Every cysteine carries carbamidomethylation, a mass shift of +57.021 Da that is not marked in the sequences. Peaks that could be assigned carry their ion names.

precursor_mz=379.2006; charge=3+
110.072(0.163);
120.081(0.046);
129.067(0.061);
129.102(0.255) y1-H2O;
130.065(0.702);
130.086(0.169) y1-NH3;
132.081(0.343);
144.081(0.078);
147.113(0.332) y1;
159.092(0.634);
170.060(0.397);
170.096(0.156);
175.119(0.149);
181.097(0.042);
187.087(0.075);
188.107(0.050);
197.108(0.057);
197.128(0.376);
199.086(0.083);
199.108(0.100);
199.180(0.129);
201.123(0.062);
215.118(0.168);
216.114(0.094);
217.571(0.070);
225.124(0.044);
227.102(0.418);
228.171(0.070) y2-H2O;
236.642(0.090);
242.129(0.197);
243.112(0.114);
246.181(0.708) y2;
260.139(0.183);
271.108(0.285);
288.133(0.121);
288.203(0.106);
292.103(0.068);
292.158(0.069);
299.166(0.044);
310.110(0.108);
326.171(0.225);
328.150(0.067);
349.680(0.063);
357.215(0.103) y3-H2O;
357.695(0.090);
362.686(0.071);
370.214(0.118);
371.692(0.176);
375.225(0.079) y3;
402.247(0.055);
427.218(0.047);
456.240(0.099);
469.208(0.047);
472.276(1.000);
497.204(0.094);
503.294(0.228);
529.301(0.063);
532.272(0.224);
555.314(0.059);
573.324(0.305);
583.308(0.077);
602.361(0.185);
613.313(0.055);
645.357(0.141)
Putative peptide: TTEVGSVSEVK (probable, 90%)
Modifications: none
Matched intensity: 15%
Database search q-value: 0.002
Protein match: Band 4.1-like protein 2 (EPB41L2, O43491)
Location: 2-12
Measured neutral mass: 1134.580 Da
Residues the ladder does not order: T1-S8

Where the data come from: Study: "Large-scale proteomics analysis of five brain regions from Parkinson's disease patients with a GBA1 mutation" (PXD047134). The sample derives from Homo sapiens. Proteolysis: trypsin. Peptides were fragmented with HCD and the spectra were recorded on Q Exactive HF.